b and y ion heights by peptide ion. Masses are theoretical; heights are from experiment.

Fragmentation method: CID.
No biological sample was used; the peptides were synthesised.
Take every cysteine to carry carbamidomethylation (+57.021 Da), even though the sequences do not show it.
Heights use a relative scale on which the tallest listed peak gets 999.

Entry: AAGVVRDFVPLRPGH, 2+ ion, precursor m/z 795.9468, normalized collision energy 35
[299.171,52] "b4"
[310.151,134] "y3"
[335.188,4] "b7++"
[388.232,2] "y7++"
[398.240,35] "b5"
[458.256,5] "b9++"
[466.252,61] "y4"
[506.782,12] "b10++"
[519.280,8] "y9++"
[554.341,170] "b6"
[563.324,21] "b11++"
[579.336,27] "y5"
[597.331,135] "y10++"
[641.375,896] "b12++"
[646.865,59] "y11++"
[669.368,999] "b7"
[676.389,699] "y6"
[689.901,63] "b13++"
[696.399,46] "y12++"
[718.412,447] "b14++"
[724.910,103] "y13++"
[760.428,38] "y14++"
[775.457,211] "y7"
[816.436,110] "b8"
[915.505,639] "b9"
[922.526,804] "y8"
[1012.557,18] "b10"
[1037.553,303] "y9"
[1125.641,136] "b11"
[1193.654,17] "y10"
[1281.743,66] "b12"
[1292.722,1] "y11"
[1391.791,6] "y12"
[1435.817,19] "b14"
[1448.812,1] "y13"

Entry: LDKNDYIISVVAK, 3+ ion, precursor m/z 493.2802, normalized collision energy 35
[147.113,3] "y1"
[159.113,3] "y3++"
[208.647,1] "y4++"
[218.150,18] "y2"
[229.118,15] "b2"
[252.163,5] "y5++"
[293.645,8] "b5++"
[308.705,261] "y6++"
[317.218,45] "y3"
[357.213,20] "b3"
[365.247,131] "y7++"
[375.177,118] "b6++"
[416.287,95] "y4"
[431.719,489] "b7++"
[446.779,15] "y8++"
[471.256,13] "b4"
[488.261,1] "b8++"
[503.319,433] "y5"
[504.292,102] "y9++"
[531.777,45] "b9++"
[561.314,1] "y10++"
[581.311,11] "b10++"
[586.283,38] "b5"
[616.403,999] "y6"
[625.361,46] "y11++"
[630.845,23] "b11++"
[682.875,52] "y12++"
[729.487,183] "y7"
[749.346,405] "b6"
[862.430,258] "b7"
[892.550,4] "y8"
[975.515,5] "b8"
[1062.547,1] "b9"
[1121.620,1] "y10"
[1161.615,1] "b10"

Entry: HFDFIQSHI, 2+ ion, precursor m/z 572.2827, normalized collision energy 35
[269.161,80] "y2"
[274.119,12] "b4++"
[285.135,317] "b2"
[299.171,12] "y5++"
[356.193,140] "y3"
[400.162,105] "b3"
[430.219,11] "y7++"
[438.206,19] "b7++"
[484.251,136] "y4"
[506.735,999] "b8++"
[547.230,49] "b4"
[597.336,46] "y5"
[660.314,83] "b5"
[744.404,144] "y6"
[788.373,110] "b6"
[859.431,383] "y7"
[875.405,127] "b7"
[1006.499,189] "y8"
[1012.464,89] "b8"

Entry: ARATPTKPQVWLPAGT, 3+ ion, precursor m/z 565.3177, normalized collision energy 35
[177.087,9] "y2"
[228.146,14] "b2"
[248.124,2] "y3"
[249.145,3] "b5++"
[299.183,8] "b3"
[345.177,86] "y4"
[363.716,9] "b7++"
[400.230,66] "b4"
[412.243,10] "b8++"
[458.261,20] "y5"
[476.272,134] "b9++"
[497.283,5] "b5"
[525.806,97] "b10++"
[548.811,3] "y10++"
[598.331,34] "b6"
[599.335,14] "y11++"
[618.846,117] "b11++"
[644.340,8] "y6"
[647.861,3] "y12++"
[675.388,907] "b12++"
[698.385,1] "y13++"
[723.914,78] "b13++"
[726.426,75] "b7"
[759.433,999] "b14++"
[787.944,199] "b15++"
[823.478,5] "b8"
[951.537,27] "b9"
[968.520,4] "y9"
[1050.605,1] "b10"
[1349.769,1] "b12"

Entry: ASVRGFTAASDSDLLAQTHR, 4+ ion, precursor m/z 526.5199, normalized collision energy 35
[159.076,19] "b2"
[175.119,22] "y1"
[181.100,1] "y4+++"
[207.627,4] "b4++"
[236.137,1] "b5++"
[242.473,4] "y6+++"
[258.145,4] "b3"
[271.146,5] "y4++"
[280.168,1] "y7+++"
[306.664,23] "y5++"
[309.672,28] "b6++"
[312.178,9] "y2"
[318.510,4] "y8+++"
[347.521,3] "y9+++"
[360.195,89] "b7++"
[363.206,35] "y6++"
[385.863,7] "y10+++"
[395.714,221] "b8++"
[413.226,46] "y3"
[414.246,18] "b4"
[414.874,89] "y11+++"
[419.748,63] "y7++"
[431.233,183] "b9++"
[438.553,209] "y12+++"
[462.232,134] "y13+++"
[471.267,30] "b5"
[474.749,59] "b10++"
[477.262,33] "y8++"
[495.915,120] "y14+++"
[520.778,74] "y9++"
[532.262,1] "b11++"
[541.284,35] "y4"
[544.937,5] "y15+++"
[575.778,9] "b12++"
[578.291,275] "y10++"
[612.321,52] "y5"
[615.978,41] "y17+++"
[618.336,72] "b6"
[621.807,587] "y11++"
[633.291,18] "b13++"
[643.654,185] "b19+++"
[649.001,277] "y18+++"
[657.326,999] "y12++"
[689.833,12] "b14++"
[692.844,385] "y13++"
[719.383,105] "b7"
[725.405,13] "y6"
[743.368,83] "y14++"
[746.376,12] "b15++"
[790.421,113] "b8"
[816.902,2] "y15++"
[838.489,4] "y7"
[845.413,8] "y16++"
[845.923,8] "b17++"
[861.458,16] "b9"
[896.447,1] "b18++"
[923.464,2] "y17++"
[948.490,2] "b10"
[953.516,4] "y8"
[1155.575,1] "y10"
[1378.660,1] "b14"

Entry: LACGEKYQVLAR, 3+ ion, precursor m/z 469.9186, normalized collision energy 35
[175.119,11] "y1"
[180.124,1] "y3++"
[185.128,85] "b2"
[229.658,7] "y4++"
[246.156,14] "y2"
[293.687,4] "y5++"
[330.163,2] "b6++"
[345.159,78] "b3"
[359.240,58] "y3"
[375.219,12] "y6++"
[439.266,27] "y7++"
[458.309,113] "y4"
[475.724,8] "b8++"
[525.258,19] "b9++"
[531.223,15] "b5"
[532.298,412] "y9++"
[581.800,11] "b10++"
[586.367,16] "y5"
[612.314,999] "y10++"
[617.318,7] "b11++"
[647.832,210] "y11++"
[659.318,6] "b6"
[749.430,6] "y6"
[822.381,5] "b7"
[877.525,1] "y7"
[950.440,4] "b8"
[1063.589,1] "y9"

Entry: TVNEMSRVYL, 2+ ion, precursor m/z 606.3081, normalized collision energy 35
[201.123,58] "b2"
[295.165,463] "y2"
[315.166,19] "b3"
[319.187,5] "y5++"
[394.234,57] "y3"
[409.695,27] "b7++"
[444.209,59] "b4"
[449.229,4] "y7++"
[459.229,157] "b8++"
[506.250,185] "y8++"
[540.761,851] "b9++"
[550.335,115] "y4"
[555.784,15] "y9++"
[575.249,93] "b5"
[637.367,184] "y5"
[662.281,20] "b6"
[768.407,147] "y6"
[818.383,193] "b7"
[897.450,57] "y7"
[917.451,999] "b8"
[1011.493,342] "y8"
[1080.514,111] "b9"
[1110.561,1] "y9"

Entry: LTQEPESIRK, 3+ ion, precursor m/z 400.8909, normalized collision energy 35
[147.113,15] "y1"
[152.111,93] "y2++"
[208.653,3] "y3++"
[215.139,437] "b2"
[252.169,227] "y4++"
[303.214,27] "y2"
[343.198,16] "b3"
[416.298,18] "y3"
[472.240,63] "b4"
[503.330,81] "y4"
[527.780,64] "b9++"
[544.291,999] "y9++"
[569.293,2] "b5"
[632.373,6] "y5"
[698.336,23] "b6"
[729.425,125] "y6"
[785.368,1] "b7"
[858.468,16] "y7"
[898.452,1] "b8"

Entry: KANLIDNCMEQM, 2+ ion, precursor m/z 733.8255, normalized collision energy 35
[278.117,136] "y2"
[314.182,16] "b3"
[328.192,3] "b6++"
[385.214,3] "b7++"
[407.159,62] "y3"
[427.266,77] "b4"
[465.229,9] "b8++"
[530.749,32] "b9++"
[538.200,52] "y4"
[540.350,577] "b5"
[595.271,148] "b10++"
[655.377,175] "b6"
[659.300,999] "b11++"
[698.231,103] "y5"
[769.420,77] "b7"
[812.274,112] "y6"
[927.300,392] "y7"
[929.451,113] "b8"
[1040.385,121] "y8"
[1060.491,355] "b9"
[1153.469,37] "y9"
[1189.534,599] "b10"
[1267.512,40] "y10"
[1317.593,37] "b11"
[1338.549,4] "y11"

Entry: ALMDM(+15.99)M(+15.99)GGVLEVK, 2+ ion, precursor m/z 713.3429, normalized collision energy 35
[246.181,120] "y2"
[316.169,18] "b3"
[351.213,1] "y7++"
[375.224,174] "y3"
[431.196,34] "b4"
[488.308,256] "y4"
[498.249,52] "y9++"
[555.762,117] "y10++"
[578.231,43] "b5"
[587.376,36] "y5"
[621.282,999] "y11++"
[644.398,61] "y6"
[677.824,74] "y12++"
[701.419,167] "y7"
[725.267,25] "b6"
[782.288,23] "b7"
[839.310,27] "b8"
[848.455,158] "y8"
[938.378,176] "b9"
[995.490,133] "y9"
[1051.462,249] "b10"
[1110.517,267] "y10"
[1180.505,246] "b11"
[1241.557,97] "y11"
[1279.573,165] "b12"

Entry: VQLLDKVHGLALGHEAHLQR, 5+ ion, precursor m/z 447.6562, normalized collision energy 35
[152.092,19] "y2++"
[175.119,9] "y1"
[185.112,6] "y4+++"
[208.634,36] "y3++"
[208.791,36] "y5+++"
[228.134,245] "b2"
[277.164,25] "y4++"
[297.491,67] "y7+++"
[303.178,37] "y2"
[311.855,3] "b8+++"
[312.682,90] "y5++"
[316.498,36] "y8+++"
[341.218,57] "b3"
[349.216,3] "b6++"
[354.193,31] "y9+++"
[368.557,39] "b10+++"
[377.204,30] "y6++"
[377.872,37] "y10+++"
[398.750,5] "b7++"
[415.567,9] "y11+++"
[416.262,62] "y3"
[429.931,16] "b12+++"
[434.574,93] "y12+++"
[445.733,2] "y7++"
[454.302,10] "b4"
[513.283,49] "y14+++"
[530.786,999] "y9++"
[537.639,66] "b15+++"
[552.332,9] "b10++"
[553.320,35] "y4"
[555.981,85] "y15+++"
[561.318,17] "b16+++"
[566.305,167] "y10++"
[569.329,42] "b5"
[587.851,33] "b11++"
[607.004,48] "b17+++"
[622.847,17] "y11++"
[624.358,32] "y5"
[644.393,6] "b12++"
[644.699,6] "b18+++"
[651.357,82] "y12++"
[669.713,4] "y18+++"
[672.904,17] "b13++"
[687.385,1] "b19+++"
[697.424,7] "b6"
[712.399,1] "y19+++"
[719.887,11] "y13++"
[741.433,4] "b14++"
[753.400,15] "y6"
[769.421,12] "y14++"
[796.493,13] "b7"
[805.954,2] "b15++"
[833.468,1] "y15++"
[841.473,7] "b16++"
[890.459,1] "y7"
[933.552,1] "b8"
[947.481,8] "y8"
[947.524,8] "y17++"
[1004.066,1] "y18++"
[1030.574,1] "b19++"
[1060.565,2] "y9"